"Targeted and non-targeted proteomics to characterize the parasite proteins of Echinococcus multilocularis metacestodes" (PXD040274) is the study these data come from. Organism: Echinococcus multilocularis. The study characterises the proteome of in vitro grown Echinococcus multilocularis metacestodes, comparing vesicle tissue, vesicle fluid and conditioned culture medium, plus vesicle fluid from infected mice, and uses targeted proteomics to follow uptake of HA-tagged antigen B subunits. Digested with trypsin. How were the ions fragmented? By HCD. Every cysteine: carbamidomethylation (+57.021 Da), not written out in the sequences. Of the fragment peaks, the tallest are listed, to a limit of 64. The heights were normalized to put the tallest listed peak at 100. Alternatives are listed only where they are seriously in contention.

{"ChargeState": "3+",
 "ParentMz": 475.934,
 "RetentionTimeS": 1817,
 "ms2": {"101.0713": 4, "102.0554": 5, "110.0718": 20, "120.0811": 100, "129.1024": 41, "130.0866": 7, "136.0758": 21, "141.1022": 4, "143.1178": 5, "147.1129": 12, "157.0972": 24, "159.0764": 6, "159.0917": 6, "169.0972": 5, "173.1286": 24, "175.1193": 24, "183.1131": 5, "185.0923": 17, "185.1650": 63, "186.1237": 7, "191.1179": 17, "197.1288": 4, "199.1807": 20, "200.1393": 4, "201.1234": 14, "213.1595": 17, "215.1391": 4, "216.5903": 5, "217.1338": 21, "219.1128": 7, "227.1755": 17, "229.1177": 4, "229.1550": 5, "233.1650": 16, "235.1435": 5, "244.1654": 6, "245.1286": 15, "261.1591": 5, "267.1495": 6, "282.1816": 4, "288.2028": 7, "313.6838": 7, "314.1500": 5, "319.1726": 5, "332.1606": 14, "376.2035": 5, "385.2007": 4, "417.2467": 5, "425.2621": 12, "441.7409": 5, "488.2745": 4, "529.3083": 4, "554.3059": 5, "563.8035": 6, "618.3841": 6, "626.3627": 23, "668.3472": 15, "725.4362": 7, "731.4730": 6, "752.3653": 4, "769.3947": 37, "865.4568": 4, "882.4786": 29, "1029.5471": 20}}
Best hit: VISPFLTNEHLR - 99%
Molecular formula: C65H104N18O18; Monoisotopic mass: 1424.7776 Da; Cleavages seen: 10 of 11; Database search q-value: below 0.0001
Annotated peaks:
102.0554  imm. E
110.0718  imm. H
120.0811  imm. F
157.0972  int. SP-CO
173.1286  int. IS-CO
175.1193  y1
183.1131  int. IS-H2O
185.0923  int. SP
185.1650  a2
197.1288  int. LT-H2O
201.1234  int. IS
213.1595  b2
215.1391  int. LT
217.1338  int. PF-CO
233.1650  int. FL-CO
245.1286  int. PF
261.1591  int. FL
282.1816  b3-H2O
288.2028  y2
314.1500  int. SPF-H2O
332.1606  int. SPF
376.2035  y9(3+)
385.2007  y6(2+)
425.2621  y3
441.7409  y7(2+)
554.3059  y4
563.8035  y9(2+)
668.3472  y5
752.3653  y6-NH3
769.3947  y6
865.4568  y7-NH3
882.4786  y7
1029.5471  y8